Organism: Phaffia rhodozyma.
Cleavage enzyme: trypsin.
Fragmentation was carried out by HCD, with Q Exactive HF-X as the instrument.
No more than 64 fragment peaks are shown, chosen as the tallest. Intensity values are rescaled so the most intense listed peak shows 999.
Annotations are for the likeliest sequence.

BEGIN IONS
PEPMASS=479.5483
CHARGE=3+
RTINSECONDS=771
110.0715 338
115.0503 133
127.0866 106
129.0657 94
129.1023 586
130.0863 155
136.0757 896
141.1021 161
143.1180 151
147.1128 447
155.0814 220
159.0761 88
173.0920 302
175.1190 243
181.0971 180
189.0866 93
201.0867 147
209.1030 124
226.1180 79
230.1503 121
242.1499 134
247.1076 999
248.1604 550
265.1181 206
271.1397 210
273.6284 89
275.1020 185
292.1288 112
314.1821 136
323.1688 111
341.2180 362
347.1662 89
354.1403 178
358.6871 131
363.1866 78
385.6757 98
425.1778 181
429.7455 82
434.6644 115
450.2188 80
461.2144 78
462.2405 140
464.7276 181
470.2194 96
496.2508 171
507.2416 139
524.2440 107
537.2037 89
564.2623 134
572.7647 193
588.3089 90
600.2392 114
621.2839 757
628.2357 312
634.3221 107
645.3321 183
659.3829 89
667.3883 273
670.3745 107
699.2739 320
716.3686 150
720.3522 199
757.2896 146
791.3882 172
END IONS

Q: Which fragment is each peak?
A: {"H immonium": 110.0715, "GG internal": 115.0503, "y(1)-H2O": 129.1023, "y(1)-NH3": 130.0863, "Y immonium": 136.0757, "y(1)": 147.1128, "y(3)-H2O++": 173.0920, "HA internal": 209.1030, "y(2)-H2O": 230.1503, "y(2)": 248.1604, "a(2)": 265.1181, "VGGG internal": 271.1397, "y(6)-H2O++": 273.6284, "b(2)-H2O": 275.1020, "SEH internal": 354.1403, "y(3)": 363.1866, "SEHA internal": 425.1778, "y(4)": 450.2188, "y(10)++": 464.7276, "y(5)": 507.2416, "y(6)": 564.2623, "y(12)++": 572.7647, "y(7)": 621.2839, "b(5)-H2O": 628.2357, "b(6)-H2O": 699.2739, "y(8)": 720.3522, "y(9)": 791.3882}

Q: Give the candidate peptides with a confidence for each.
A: EYSEHAVGGGSDTK [0.99]

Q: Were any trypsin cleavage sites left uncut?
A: No, none.

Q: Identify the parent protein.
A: 2-isopropylmalate synthase (A0A0F7SIS5), residues 562 to 575.

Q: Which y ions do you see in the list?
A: y1, y2, y3, y4, y5, y6, y7, y8, y9, y10 and y12.